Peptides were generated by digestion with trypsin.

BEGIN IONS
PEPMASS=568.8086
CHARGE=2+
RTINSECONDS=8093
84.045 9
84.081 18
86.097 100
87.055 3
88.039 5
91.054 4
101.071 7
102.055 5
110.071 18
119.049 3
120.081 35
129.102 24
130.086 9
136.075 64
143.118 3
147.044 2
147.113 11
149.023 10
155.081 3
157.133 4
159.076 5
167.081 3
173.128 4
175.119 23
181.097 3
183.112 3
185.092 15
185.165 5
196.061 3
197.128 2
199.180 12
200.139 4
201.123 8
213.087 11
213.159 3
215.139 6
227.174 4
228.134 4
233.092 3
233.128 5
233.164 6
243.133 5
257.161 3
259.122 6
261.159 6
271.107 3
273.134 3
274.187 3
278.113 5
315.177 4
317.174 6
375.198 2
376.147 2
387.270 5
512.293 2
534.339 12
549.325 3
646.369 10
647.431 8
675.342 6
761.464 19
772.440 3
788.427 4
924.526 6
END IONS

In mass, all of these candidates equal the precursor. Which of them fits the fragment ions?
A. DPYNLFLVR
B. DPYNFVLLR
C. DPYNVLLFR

DPYNLFLVR, listed as A.

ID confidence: firm, 99%
Interpreted peaks:
m/z 86.097: immonium L/I
m/z 136.075: immonium Y
m/z 120.081: immonium F
m/z 175.119: y1+
m/z 761.464: y6+
m/z 185.092: a2+
m/z 534.339: y4+
m/z 213.087: b2+
m/z 924.526: y7+
m/z 261.159: internal LF
m/z 233.164: internal LF-CO
m/z 278.113: internal YN
m/z 387.270: y3+
m/z 88.039: a1+
m/z 185.165: internal LV-CO
m/z 228.134: internal NL
m/z 200.139: internal NL-CO
m/z 274.187: y2+
m/z 87.055: immonium N
m/z 213.159: internal LV
m/z 257.161: y2-NH3+
m/z 376.147: b3+